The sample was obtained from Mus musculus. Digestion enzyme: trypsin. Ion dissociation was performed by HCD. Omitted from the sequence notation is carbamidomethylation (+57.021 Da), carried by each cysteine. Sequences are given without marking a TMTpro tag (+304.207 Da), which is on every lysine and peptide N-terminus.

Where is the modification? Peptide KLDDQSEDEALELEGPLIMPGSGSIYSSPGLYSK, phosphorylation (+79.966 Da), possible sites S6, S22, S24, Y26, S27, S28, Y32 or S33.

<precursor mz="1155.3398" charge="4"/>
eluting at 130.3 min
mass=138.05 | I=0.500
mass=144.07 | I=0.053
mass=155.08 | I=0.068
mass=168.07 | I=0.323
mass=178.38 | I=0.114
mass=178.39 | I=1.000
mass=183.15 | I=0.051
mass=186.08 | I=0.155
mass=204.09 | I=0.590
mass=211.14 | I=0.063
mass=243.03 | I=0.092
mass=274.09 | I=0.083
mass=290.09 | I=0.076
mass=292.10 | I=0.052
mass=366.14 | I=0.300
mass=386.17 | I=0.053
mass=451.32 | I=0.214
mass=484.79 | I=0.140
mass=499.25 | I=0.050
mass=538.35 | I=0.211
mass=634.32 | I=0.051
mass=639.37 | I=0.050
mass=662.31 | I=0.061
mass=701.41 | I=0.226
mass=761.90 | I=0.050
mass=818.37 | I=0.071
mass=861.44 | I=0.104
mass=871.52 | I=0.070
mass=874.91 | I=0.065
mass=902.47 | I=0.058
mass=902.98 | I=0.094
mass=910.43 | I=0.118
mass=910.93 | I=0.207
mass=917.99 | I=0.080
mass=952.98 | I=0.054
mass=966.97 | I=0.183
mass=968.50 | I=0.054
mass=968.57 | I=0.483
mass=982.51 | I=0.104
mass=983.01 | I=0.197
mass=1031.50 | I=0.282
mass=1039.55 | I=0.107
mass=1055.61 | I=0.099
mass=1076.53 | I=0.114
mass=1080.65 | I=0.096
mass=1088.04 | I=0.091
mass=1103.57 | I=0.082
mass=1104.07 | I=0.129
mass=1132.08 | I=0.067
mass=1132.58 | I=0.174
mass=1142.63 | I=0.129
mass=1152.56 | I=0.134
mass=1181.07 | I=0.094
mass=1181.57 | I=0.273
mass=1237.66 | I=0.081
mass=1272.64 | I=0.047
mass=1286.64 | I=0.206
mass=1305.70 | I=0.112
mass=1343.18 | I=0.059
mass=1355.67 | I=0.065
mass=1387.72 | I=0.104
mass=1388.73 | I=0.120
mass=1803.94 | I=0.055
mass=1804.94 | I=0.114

Putting the modification on S6 matches b11++ at 966.97, b12++ at 1031.50 and b14++ at 1152.56; putting it on S22 does not. The observation of b11++ at 966.97, b12++ at 1031.50 and b14++ at 1152.56 is consistent with S6 and inconsistent with S24. Take b11++ at 966.97, b12++ at 1031.50 and b14++ at 1152.56: this evidence fits S6 and not Y26. Site assignment: S6 (KLDDQS[Phospho]EDEALELEGPLIMPGSGSIYSSPGLYSK).

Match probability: 99%
Peak identities:
451.32 y1+
538.35 y2+
701.41 y3+
871.52 y5+
968.57 y6+
484.79 y6++
1055.61 y7+
1142.63 y8+
1305.70 y9+
1803.94 y15+
902.47 y15++
1080.65 b4+
874.91 b9++
910.43 b10++
966.97 b11++
1031.50 b12++
1088.04 b13++
1152.56 b14++
1181.07 b15++
639.37 b6-H3PO4++
861.44 b10-H3PO4++
917.99 b11-H3PO4++
982.51 b12-H3PO4++
1103.57 b14-H3PO4++
1132.08 b15-H3PO4++
386.17 internal PGSGS
499.25 internal PGSGSI
902.98 y15++ 13C
910.93 b10++ 13C
983.01 b12-H3PO4++ 13C
1104.07 b14-H3PO4++ 13C
1132.58 b15-H3PO4++ 13C
1804.94 y15+ 13C